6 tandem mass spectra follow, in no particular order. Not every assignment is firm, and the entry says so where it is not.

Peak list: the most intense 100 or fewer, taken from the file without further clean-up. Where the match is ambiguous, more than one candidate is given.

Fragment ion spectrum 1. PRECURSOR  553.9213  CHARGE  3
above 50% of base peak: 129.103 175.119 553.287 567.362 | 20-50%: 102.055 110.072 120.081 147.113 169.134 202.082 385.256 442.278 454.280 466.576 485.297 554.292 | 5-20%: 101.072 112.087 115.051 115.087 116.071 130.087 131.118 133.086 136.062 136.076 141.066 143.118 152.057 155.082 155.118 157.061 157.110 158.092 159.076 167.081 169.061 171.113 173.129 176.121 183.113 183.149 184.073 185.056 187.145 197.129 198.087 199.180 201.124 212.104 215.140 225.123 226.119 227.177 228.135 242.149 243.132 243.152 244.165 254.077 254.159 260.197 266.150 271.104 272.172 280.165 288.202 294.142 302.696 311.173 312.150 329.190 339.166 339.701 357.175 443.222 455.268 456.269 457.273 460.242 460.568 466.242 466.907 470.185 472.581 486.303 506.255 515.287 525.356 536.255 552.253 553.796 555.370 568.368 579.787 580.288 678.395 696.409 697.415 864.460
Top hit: SNS(ph)NFSGSDKIGPLR at M+1
Estimated confidence: 85%
Other candidates: S(ph)NSNFSGSDKIGPLR at M+1 5%
PTMs: phosphorylation on S3
Bonds covered: 6 of 14
Protein's organism: Neurospora crassa
Identified fragments (top candidate): [(175.119, "y1"), (288.202, "y2"), (385.256, "y3"), (442.278, "y4"), (515.287, "y10++"), (202.082, "b2"), (157.110, "y1-H2O"), (158.092, "y1-NH3"), (184.073, "b2-H2O"), (185.056, "b2-NH3"), (271.104, "b3-H3PO4"), (112.087, "imm. R-NH3"), (120.081, "imm. F"), (176.121, "y1 isotope")]

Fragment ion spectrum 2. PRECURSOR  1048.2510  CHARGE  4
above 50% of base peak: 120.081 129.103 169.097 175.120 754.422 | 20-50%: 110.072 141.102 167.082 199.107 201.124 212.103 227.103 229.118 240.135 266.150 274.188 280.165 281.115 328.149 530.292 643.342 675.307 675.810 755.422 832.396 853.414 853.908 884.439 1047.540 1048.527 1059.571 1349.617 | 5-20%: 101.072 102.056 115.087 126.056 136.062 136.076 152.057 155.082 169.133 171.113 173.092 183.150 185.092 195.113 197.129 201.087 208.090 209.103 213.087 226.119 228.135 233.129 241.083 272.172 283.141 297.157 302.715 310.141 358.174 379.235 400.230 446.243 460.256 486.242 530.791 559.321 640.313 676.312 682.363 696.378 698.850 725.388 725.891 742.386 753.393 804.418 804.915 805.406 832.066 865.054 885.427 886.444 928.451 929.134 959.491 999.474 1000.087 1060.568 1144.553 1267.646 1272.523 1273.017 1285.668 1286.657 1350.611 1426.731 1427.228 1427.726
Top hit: VPS(ph)ISSFPETLPS(ph)PNPNVERDPLAPTPEPAHPSGIPQR at M+2
Estimated confidence: 35%
Other candidates: VPSISS(ph)FPETLPS(ph)PNPNVERDPLAPTPEPAHPSGIPQR at M+2 20%; VPSIS(ph)SFPETLPS(ph)PNPNVERDPLAPTPEPAHPSGIPQR at M+2 10%; VPSISSFPET(ph)LPS(ph)PNPNVERDPLAPTPEPAHPSGIPQR at M+2 10%
Identified fragments (top candidate): [(175.120, "y1"), (400.230, "y3"), (754.422, "y7"), (446.243, "y8++"), (1059.571, "y10"), (530.292, "y10++"), (1285.668, "y12"), (643.342, "y12++"), (742.386, "y14++"), (197.129, "b2"), (1267.646, "y12-H2O"), (1426.731, "y27-H3PO4++"), (266.150, "b3-H3PO4"), (379.235, "b4-H3PO4"), (169.133, "a2"), (310.141, "int PET-H2O"), (328.149, "int PET"), (101.072, "imm. Q"), (102.056, "imm. E"), (110.072, "imm. H"), (120.081, "imm. F"), (530.791, "y10++ isotope"), (755.422, "y7 isotope"), (1060.568, "y10 isotope"), (1427.228, "y27-H3PO4++ isotope"), (1427.726, "y27-H3PO4++ 2nd isotope")]

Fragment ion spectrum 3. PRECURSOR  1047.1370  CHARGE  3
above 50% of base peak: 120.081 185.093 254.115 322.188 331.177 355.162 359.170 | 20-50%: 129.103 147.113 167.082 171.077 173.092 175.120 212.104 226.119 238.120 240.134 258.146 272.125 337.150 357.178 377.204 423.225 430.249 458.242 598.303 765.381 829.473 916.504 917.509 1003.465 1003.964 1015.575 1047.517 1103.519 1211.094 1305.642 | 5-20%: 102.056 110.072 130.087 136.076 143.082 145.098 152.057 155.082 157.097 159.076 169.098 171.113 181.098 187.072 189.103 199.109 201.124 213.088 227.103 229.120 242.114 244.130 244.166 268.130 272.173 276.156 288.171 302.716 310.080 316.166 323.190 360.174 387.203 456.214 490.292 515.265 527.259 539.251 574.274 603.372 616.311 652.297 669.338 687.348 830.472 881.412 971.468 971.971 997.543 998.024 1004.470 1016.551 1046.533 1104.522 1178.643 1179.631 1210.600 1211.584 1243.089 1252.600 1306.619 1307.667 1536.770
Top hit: ATTTS(ph)TSTTVTPPRVEDDLGM(ox)DLGGDFEK at M+2
Estimated confidence: 25%
Other candidates: ATTTSTS(ph)TTVTPPRVEDDLGM(ox)DLGGDFEK at M+2 20%; ATTTST(ph)STTVTPPRVEDDLGM(ox)DLGGDFEK at M+2 15%; ATT(ph)TSTSTTVTPPRVEDDLGM(ox)DLGGDFEK at M+2 10%
Identified fragments (top candidate): [(147.113, "y1"), (276.156, "y2"), (423.225, "y3"), (652.297, "y6"), (765.381, "y7"), (1003.465, "y18++"), (1103.519, "y20++"), (173.092, "b2"), (129.103, "y1-H2O"), (130.087, "y1-NH3"), (258.146, "y2-H2O"), (971.468, "y18-CH4SO++"), (155.082, "b2-H2O"), (357.178, "b4-H2O"), (145.098, "a2"), (102.056, "imm. E"), (120.081, "imm. F"), (971.971, "y18-CH4SO++ isotope"), (1003.964, "y18++ isotope"), (1004.470, "y18++ 2nd isotope")]

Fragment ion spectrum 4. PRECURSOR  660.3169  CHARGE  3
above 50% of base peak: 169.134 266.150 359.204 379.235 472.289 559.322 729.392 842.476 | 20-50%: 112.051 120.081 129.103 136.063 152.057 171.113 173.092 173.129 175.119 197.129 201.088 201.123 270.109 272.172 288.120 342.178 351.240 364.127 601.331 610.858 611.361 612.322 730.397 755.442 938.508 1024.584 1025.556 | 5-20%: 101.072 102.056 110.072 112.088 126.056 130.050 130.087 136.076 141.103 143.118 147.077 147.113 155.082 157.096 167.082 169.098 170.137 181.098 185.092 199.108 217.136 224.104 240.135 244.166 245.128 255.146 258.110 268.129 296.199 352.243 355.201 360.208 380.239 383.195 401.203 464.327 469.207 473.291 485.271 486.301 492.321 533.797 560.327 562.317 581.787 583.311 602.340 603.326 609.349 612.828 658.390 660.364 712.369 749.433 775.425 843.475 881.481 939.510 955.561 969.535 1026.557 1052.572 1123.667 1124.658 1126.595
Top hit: AESLLGSPTSGGS(ph)PVSLSPR
Estimated confidence: 80%
Other candidates: AESLLGSPTS(ph)GGSPVSLSPR 15%
Protein's organism: Neurospora crassa
Identified fragments (top candidate): [(175.119, "y1"), (272.172, "y2"), (359.204, "y3"), (472.289, "y4"), (559.322, "y5"), (658.390, "y6"), (755.442, "y7"), (201.088, "b2"), (288.120, "b3"), (401.203, "b4"), (255.146, "y2-NH3"), (342.178, "y3-NH3"), (881.481, "y9-H3PO4"), (938.508, "y10-H3PO4"), (1126.595, "y12-H3PO4"), (612.322, "y13-H3PO4++"), (270.109, "b3-H2O"), (383.195, "b4-H2O"), (173.092, "a2"), (355.201, "int LGSP"), (364.127, "int S(ph)PV"), (102.056, "imm. E"), (112.088, "imm. R-NH3"), (360.208, "y3 isotope"), (473.291, "y4 isotope"), (560.327, "y5 isotope"), (612.828, "y13-H3PO4++ isotope"), (939.510, "y10-H3PO4 isotope")]

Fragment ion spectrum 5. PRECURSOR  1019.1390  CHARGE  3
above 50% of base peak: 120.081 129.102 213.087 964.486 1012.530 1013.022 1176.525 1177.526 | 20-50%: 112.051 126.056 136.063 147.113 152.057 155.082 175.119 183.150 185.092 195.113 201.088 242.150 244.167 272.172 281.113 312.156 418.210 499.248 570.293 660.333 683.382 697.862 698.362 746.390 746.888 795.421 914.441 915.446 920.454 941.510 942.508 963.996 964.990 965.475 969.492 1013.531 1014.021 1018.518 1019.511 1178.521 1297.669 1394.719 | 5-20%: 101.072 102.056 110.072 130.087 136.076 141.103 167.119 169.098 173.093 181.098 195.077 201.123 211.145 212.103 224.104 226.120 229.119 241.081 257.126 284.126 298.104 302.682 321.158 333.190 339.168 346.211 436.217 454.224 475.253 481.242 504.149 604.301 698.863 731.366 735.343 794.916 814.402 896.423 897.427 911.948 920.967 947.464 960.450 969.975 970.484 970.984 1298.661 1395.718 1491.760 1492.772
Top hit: AEIGGAAIANTTSNVVET(ph)VPDASAMEEGAAK at M+1
Estimated confidence: 60%
Other candidates: AEIGGAAIANTTS(ph)NVVETVPDASAMEEGAAK at M+1 15%; AEIGGAAIANTT(ph)SNVVETVPDASAMEEGAAK at M+1 5%; AEIGGAAIANT(ph)TSNVVETVPDASAMEEGAAK at M+1 5%
Protein's organism: Neurospora crassa
Identified fragments (top candidate): [(147.113, "y1"), (346.211, "y4"), (475.253, "y5"), (604.301, "y6"), (735.343, "y7"), (1176.525, "y12"), (201.088, "b2"), (499.248, "b6"), (570.293, "b7"), (683.382, "b8"), (969.492, "b11"), (129.102, "y1-H2O"), (130.087, "y1-NH3"), (201.123, "y2-NH3"), (481.242, "b6-H2O"), (173.093, "a2"), (941.510, "a11"), (102.056, "imm. E"), (942.508, "a11 isotope"), (1177.526, "y12 isotope"), (1178.521, "y12 2nd isotope")]

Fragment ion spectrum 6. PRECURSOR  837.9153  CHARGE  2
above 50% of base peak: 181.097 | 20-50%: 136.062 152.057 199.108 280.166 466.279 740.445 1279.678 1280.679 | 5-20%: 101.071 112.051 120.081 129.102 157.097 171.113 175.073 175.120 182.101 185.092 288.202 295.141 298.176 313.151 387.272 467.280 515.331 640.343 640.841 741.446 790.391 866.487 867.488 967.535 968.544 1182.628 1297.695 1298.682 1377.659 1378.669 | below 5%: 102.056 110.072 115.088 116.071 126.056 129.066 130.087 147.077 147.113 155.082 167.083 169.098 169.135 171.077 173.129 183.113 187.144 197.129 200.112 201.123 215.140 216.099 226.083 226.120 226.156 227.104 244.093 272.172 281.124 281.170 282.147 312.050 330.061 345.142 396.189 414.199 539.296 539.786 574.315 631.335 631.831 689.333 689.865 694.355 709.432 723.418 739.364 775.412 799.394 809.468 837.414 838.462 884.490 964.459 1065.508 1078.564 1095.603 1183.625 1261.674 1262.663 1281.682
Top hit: PTVPSQTGS(ph)PQQVIR
Estimated confidence: 98%
PTMs: phosphorylation on S9
Bonds covered: 9 of 14
Protein's organism: Neurospora crassa
Identified fragments: [(175.120, "y1"), (288.202, "y2"), (387.272, "y3"), (515.331, "y4"), (740.445, "y6"), (964.459, "y8"), (1065.508, "y9"), (1377.659, "y12"), (689.333, "y12++"), (199.108, "b2"), (298.176, "b3"), (723.418, "y6-NH3"), (809.468, "y7-H3PO4"), (866.487, "y8-H3PO4"), (967.535, "y9-H3PO4"), (1095.603, "y10-H3PO4"), (1182.628, "y11-H3PO4"), (1279.678, "y12-H3PO4"), (640.343, "y12-H3PO4++"), (689.865, "y13-H3PO4++"), (181.097, "b2-H2O"), (280.166, "b3-H2O"), (694.355, "b7-NH3"), (171.113, "a2"), (157.097, "int PS-CO"), (167.083, "int PS-H2O"), (169.135, "int VP-CO"), (173.129, "int TV-CO"), (183.113, "int TV-H2O"), (185.092, "int PS"), (197.129, "int VP"), (201.123, "int TV"), (216.099, "int SQ"), (226.120, "int PQ"), (295.141, "int PSQ-H2O"), (313.151, "int PSQ"), (414.199, "int PSQT"), (101.071, "imm. Q"), (182.101, "b2-H2O isotope"), (200.112, "b2 isotope"), (281.170, "b3-H2O isotope"), (640.841, "y12-H3PO4++ isotope"), (741.446, "y6 isotope"), (867.488, "y8-H3PO4 isotope"), (968.544, "y9-H3PO4 isotope"), (1183.625, "y11-H3PO4 isotope"), (1280.679, "y12-H3PO4 isotope"), (1281.682, "y12-H3PO4 2nd isotope"), (1378.669, "y12 isotope")]

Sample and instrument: The specimen is from Neurospora crassa. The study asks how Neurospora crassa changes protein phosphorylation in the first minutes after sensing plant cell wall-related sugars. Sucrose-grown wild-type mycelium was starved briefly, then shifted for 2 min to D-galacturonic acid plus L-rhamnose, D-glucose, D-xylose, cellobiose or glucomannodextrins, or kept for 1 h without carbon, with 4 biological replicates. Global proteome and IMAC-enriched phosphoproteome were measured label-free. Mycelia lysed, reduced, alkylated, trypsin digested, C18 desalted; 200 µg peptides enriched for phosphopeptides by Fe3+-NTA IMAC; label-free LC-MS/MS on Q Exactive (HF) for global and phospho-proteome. The proteins underwent trypsin digestion.